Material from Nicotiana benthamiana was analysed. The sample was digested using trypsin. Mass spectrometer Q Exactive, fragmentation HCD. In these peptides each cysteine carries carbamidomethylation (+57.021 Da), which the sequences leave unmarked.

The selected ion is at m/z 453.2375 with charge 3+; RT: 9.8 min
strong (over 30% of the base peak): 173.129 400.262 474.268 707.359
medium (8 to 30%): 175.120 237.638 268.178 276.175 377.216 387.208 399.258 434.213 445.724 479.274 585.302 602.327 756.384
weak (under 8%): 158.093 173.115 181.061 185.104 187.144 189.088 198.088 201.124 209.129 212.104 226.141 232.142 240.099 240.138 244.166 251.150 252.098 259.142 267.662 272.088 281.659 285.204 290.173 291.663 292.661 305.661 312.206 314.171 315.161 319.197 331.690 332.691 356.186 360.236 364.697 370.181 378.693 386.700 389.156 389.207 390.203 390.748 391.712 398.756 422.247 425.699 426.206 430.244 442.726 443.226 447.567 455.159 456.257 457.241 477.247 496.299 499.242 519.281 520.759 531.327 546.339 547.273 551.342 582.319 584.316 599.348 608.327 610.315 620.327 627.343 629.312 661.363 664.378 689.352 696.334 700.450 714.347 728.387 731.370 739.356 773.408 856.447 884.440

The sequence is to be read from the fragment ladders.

For precursor m/z 453.2375 and charge 3+: neutral mass 1356.691 Da.

Stepping through the y ions from the C-terminus, beginning from water plus a proton (19.018):
y1 175.120: +156.102 = R
y3 377.216: +202.096 = possibly A + M, or T + T
y4 474.268: +97.052 = P
y5 602.327: +128.059 = Q
y6 731.370: +129.043 = E
Final y -> MH+: 626.33 = a gap (residues unknown)

b series | from N-terminus | start H+ (1.007):
b2 285.204: +284.197 = possibly K + R
b4 496.299: +211.095 = possibly N + P
b5 627.343: +131.044 = M
b6 756.384: +129.041 = E
b7 884.440: +128.056 = Q

That gives <gap 284.197><gap 211.095>MEQP<gap 202.096>R; these steps do not settle the rest.

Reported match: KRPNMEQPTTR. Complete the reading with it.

Gap 284.197 -> KR (284.196)
Gap 211.095 -> PN (211.096)
Gap 202.096 -> TT (202.095)
Calculated mass 1356.693 Da; observed 1356.691 Da.

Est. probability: 99%
Peak annotations: 474.27 y4, 756.38 b6, 602.33 y5, 237.64 y4^2+, 585.30 y5-17, 479.27 b4-17, 175.12 y1, 377.22 y3, 268.18 b2-17, 434.21 b7-17^2+, 456.26 y4-18, 731.37 y6, 370.18 b6-17^2+, 627.34 b5, 378.69 b6^2+, 884.44 b7, 457.24 y4-17, 610.32 b5-17, 212.10 internal PN, 496.30 b4, 739.36 b6-17, 305.66 b5-17^2+, 584.32 y5-18, 714.35 y6-17, 292.66 y5-18^2+, 443.23 b7^2+ 13C, 285.20 b2, 442.73 b7^2+, 728.39 a6, 240.14 b4-17^2+, 856.45 a7, 599.35 a5, 314.17 b5^2+, 259.14 y2-17, 447.57 precursor-17^3+, 499.24 internal RPNM, 158.09 y1-17